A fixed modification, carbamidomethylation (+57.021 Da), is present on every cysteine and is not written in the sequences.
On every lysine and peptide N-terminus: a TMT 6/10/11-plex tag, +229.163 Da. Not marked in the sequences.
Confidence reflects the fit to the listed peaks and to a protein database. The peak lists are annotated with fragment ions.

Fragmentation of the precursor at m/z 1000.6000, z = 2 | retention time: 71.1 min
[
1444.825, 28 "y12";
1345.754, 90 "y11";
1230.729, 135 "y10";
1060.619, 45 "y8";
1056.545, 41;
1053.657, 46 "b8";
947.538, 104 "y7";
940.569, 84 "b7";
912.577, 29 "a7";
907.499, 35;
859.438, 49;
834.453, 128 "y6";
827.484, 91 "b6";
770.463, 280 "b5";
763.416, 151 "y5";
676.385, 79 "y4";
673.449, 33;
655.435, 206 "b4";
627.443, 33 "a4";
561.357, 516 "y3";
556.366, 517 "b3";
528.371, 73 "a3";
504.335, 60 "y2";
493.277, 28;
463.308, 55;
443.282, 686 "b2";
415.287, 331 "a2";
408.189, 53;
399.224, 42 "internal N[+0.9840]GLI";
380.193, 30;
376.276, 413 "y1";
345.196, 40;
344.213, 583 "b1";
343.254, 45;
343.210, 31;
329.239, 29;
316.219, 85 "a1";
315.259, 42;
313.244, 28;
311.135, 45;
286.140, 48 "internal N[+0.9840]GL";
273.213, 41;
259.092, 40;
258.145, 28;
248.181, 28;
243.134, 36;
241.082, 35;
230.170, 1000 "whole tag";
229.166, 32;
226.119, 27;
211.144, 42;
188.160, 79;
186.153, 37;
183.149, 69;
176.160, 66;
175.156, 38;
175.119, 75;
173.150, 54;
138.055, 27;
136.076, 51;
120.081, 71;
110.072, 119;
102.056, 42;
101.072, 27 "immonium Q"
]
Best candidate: NVIVN[+0.9840]GLILASDGQK
Probability correct: 99%
Mods: deamidation on N5
Formula: C83[13C]8H156N20[15N]2O27
Calculated mass: 1999.1719 Da
Mass error: +6.8 ppm
Share of listed intensity explained: 78%
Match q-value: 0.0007
Source protein: Isoleucine--tRNA ligase, cytoplasmic (Iars1, Q8BU30)
Taxon: Mus musculus
Precursor neutral mass: 1999.185 Da
Order not shown by the fragments: none

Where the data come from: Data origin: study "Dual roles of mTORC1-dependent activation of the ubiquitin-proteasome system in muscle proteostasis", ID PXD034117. Material from Mus musculus was analysed. Sample conditions: material: skeletal muscle. Enzyme used for proteolysis: trypsin. Spectrometer: Q Exactive HF.